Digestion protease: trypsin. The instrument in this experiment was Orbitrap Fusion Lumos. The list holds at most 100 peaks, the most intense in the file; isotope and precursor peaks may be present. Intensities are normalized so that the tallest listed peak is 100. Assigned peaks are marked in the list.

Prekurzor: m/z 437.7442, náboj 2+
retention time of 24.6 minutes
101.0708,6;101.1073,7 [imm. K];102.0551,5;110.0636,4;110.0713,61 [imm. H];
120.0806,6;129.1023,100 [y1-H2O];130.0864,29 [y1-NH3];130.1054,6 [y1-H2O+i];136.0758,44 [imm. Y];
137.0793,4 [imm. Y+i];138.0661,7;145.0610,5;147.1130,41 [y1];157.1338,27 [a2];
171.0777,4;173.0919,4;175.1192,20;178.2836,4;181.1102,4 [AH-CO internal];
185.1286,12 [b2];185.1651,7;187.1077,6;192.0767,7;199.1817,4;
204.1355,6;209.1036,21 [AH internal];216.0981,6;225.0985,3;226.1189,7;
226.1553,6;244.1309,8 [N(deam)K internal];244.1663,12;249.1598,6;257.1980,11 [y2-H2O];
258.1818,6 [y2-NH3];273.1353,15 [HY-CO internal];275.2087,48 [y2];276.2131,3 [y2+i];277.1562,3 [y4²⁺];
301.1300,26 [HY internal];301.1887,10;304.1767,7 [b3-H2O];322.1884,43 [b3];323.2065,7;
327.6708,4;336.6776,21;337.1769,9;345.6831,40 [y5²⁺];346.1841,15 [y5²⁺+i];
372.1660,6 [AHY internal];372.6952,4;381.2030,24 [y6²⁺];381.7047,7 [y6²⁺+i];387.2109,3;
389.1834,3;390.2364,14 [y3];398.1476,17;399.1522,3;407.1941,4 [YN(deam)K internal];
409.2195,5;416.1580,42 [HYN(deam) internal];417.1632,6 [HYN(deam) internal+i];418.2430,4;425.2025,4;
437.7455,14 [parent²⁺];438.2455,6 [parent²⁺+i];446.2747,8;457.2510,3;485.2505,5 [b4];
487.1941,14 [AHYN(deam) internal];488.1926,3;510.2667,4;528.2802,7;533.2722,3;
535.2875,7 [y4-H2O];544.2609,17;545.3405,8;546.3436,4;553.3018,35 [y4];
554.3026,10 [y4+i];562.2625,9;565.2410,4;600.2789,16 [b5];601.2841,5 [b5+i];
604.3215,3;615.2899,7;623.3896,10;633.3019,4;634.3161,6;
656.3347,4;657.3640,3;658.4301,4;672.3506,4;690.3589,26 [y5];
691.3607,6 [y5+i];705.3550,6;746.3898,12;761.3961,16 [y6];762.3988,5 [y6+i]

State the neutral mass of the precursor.
(m/z − 1.00728) × 2 = 873.474 Da.

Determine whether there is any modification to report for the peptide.
Yes, list deamidation on N5.

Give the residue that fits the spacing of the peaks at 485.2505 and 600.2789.
The residue matching the gap of 115.0284 is asparagine (N) with deamidation, residue mass 115.0269.

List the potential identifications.
LAHYN(deam)KK
Confidence: confident, 99%

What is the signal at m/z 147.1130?
Peak m/z 147.1130 -> y1: the last residue (K), charge 1+.

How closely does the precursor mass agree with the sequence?
That is an error of +3.4 ppm, since the calculated m/z is 437.7427.

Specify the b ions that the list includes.
b2, b3, b4 and b5.